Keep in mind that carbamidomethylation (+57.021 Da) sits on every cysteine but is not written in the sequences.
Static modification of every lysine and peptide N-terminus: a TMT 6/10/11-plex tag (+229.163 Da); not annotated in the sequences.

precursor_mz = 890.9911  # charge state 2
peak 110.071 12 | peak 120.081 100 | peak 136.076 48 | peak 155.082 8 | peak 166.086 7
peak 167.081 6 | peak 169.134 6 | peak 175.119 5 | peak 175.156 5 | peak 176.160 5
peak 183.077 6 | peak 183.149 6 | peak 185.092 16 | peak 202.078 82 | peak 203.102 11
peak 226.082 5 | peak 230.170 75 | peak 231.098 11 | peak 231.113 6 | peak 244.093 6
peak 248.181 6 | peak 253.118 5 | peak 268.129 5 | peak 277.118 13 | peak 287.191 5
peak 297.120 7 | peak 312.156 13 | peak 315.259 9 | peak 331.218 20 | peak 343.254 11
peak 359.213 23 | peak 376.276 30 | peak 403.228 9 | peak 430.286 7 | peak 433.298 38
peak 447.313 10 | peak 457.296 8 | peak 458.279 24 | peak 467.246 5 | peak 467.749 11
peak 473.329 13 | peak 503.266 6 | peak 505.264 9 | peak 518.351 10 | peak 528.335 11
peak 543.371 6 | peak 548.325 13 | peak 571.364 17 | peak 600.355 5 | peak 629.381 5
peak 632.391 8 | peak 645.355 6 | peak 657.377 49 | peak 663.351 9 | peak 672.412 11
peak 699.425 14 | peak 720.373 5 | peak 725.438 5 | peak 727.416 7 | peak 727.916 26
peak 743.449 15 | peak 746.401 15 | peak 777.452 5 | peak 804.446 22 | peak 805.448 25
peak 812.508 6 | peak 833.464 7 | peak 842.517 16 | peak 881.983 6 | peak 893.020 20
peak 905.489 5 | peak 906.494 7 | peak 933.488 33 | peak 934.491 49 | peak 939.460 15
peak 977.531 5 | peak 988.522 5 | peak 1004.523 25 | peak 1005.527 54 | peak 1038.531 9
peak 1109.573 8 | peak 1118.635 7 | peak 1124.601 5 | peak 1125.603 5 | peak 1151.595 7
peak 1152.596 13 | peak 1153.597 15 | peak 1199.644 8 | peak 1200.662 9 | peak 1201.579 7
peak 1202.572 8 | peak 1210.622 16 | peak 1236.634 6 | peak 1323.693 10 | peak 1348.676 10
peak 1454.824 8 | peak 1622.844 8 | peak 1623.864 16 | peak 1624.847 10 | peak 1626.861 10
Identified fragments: 376.28 y1 +K | 433.30 y2 +G | 548.33 y3 +D | 663.35 y4 +D | 939.46 y6 +FE | 1038.53 y7 +V | 1109.57 y8 +A | 1210.62 y9 +T | 1323.69 y10 +I | 359.21 b1 +E | 458.28 b2 +V | 571.36 b3 +I | 672.41 b4 +T | 743.45 b5 +A | 842.52 b6 +V | 1118.64 b8 +FE | 1348.68 b10 +DD | 725.44 b5-H2O | 331.22 a1 | 430.29 a2 | 543.37 a3 | 881.98 precursor-H2O^2 | 120.08 imm F | 230.17 intact tag
Top candidate: EVITAVFEDDGK
Chance of being right: 99%
Other candidates: n/a
PTMs: only the fixed ones
Elemental formula: C74[13C]8H131N15[15N]2O26
Precursor error: +0.9 ppm
Cleavages seen: 10 of 11
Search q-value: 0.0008
Protein match: Peptidylprolyl isomerase (EU348_21290, A0A411DT60)
Position in protein: 128-139

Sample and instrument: The sample under study is from Chryseobacterium sp. P567. Sample details: strain: WX1; material: cells; time: 24 h; medium: doxycycline degradation medium. Protease for the digest: trypsin. Measured on Orbitrap Exploris 480 (HCD).